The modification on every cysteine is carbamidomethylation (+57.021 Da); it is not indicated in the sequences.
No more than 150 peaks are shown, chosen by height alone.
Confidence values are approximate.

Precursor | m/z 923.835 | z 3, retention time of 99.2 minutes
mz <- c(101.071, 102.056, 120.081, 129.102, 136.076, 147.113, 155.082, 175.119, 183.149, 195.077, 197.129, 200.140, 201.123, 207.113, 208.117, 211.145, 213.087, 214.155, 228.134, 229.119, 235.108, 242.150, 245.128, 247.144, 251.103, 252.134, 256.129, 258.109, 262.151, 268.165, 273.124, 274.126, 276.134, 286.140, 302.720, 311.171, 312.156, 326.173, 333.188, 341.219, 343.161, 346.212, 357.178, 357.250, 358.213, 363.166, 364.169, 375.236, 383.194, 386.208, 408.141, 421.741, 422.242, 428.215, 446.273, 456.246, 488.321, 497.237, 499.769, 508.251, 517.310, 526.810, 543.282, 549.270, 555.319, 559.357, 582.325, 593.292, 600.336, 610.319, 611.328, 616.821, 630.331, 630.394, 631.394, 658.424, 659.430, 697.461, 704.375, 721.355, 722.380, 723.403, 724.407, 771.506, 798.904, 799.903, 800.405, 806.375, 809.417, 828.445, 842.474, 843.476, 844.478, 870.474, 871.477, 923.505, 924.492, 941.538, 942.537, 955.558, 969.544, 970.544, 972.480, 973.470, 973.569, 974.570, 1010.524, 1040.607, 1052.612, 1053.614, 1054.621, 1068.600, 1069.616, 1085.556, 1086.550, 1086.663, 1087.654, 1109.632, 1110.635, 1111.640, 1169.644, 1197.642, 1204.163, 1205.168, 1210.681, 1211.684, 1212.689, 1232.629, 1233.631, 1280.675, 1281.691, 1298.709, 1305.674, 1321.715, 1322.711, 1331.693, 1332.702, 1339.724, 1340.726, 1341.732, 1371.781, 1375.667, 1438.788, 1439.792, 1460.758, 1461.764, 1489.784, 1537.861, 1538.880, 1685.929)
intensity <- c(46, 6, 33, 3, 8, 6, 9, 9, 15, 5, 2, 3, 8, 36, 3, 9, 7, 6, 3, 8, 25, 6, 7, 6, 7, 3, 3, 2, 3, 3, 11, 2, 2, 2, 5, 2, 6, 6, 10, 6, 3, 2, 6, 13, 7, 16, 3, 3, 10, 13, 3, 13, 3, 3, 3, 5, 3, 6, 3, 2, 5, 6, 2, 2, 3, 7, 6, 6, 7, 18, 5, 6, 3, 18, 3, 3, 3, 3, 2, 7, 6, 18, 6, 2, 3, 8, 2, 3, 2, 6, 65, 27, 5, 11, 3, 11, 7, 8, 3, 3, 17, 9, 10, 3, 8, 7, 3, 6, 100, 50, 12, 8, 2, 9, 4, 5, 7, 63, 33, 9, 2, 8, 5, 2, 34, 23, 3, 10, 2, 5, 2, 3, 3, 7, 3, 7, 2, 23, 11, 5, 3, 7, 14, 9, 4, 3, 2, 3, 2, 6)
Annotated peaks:
- 175.119: y1+ +R
- 333.188: y3+ +GT
- 446.273: y4+ +L
- 517.310: y5+ +A
- 630.394: y6+ +L
- 842.474: y8+ +PD
- 421.741: y8++
- 955.558: y9+ +L
- 1052.612: y10+ +P
- 526.810: y10++
- 1109.632: y11+ +G
- 555.319: y11++
- 1210.681: y12+ +T
- 1339.724: y13+ +E
- 1438.788: y14+ +V
- 1537.861: y15+ +V
- 1204.163: y23++
- 235.108: b2+ +SF
- 363.166: b3+ +Q
- 630.331: b6+ +PGL
- 972.480: b9+ +DNI
- 1085.556: b10+ +I
- 1232.629: b11+ +F
- 1331.693: b12+ +V
- 1321.715: y13-H2O+
- 207.113: a2+
- 155.082: int(PG)
- 183.149: int(PL-CO)
- 200.140: int(NI-CO)
- 201.123: int(LD-CO)
- 211.145: int(PL)
- 213.087: int(PD)
- 228.134: int(NI)
- 229.119: int(LD)
- 242.150: int(ALG)
- 247.144: int(FV)
- 256.129: int(TGP)
- 268.165: int(PGL)
- 276.134: int(FQ)
- 286.140: int(GLD)
- 326.173: int(LPD)
- 341.219: int(NII)
- 343.161: int(LDN)
- 346.212: int(FVV)
- 383.194: int(PGLD)
- 456.246: int(LDNI)
- 497.237: int(PGLDN)
- 610.319: int(PGLDNI)
- 101.071: immonium Q
- 102.056: immonium E
- 120.081: immonium F
- 208.117: a2+ isotope
- 364.169: b3+ isotope
- 422.242: y8++ isotope
- 611.328: int(PGLDNI) isotope
- 631.394: y6+ isotope
- 843.476: y8+ isotope
- 844.478: y8+ 2nd isotope
- 1053.614: y10+ isotope
- 1054.621: y10+ 2nd isotope
- 1086.550: b10+ isotope
- 1110.635: y11+ isotope
- 1111.640: y11+ 2nd isotope
- 1211.684: y12+ isotope
- 1212.689: y12+ 2nd isotope
- 1233.631: b11+ isotope
- 1322.711: y13-H2O+ isotope
- 1332.702: b12+ isotope
- 1340.726: y13+ isotope
- 1341.732: y13+ 2nd isotope
- 1439.792: y14+ isotope
Proposed peptides:
1) SFQPGLDNIIFVVETGPLPDLALGTR (99%)
PTMs: none; Chemical formula: C127H201N31O38; Source protein: Protein-glutamine gamma-glutamyltransferase 5 (TGM5, O43548); Species: Homo sapiens; Measured neutral mass: 2768.483 Da; Residues whose order the peaks leave open: S1-F2, P4-L6, D7-I9, P19-D20, G24-T25

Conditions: This sample is of Homo sapiens origin. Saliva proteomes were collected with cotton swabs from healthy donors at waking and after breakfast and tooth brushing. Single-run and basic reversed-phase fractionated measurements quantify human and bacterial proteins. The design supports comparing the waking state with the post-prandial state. Experimental condition: material: saliva; clinical group: healthy; fraction: 3. Proteins were digested with trypsin. The method of fragmentation was HCD.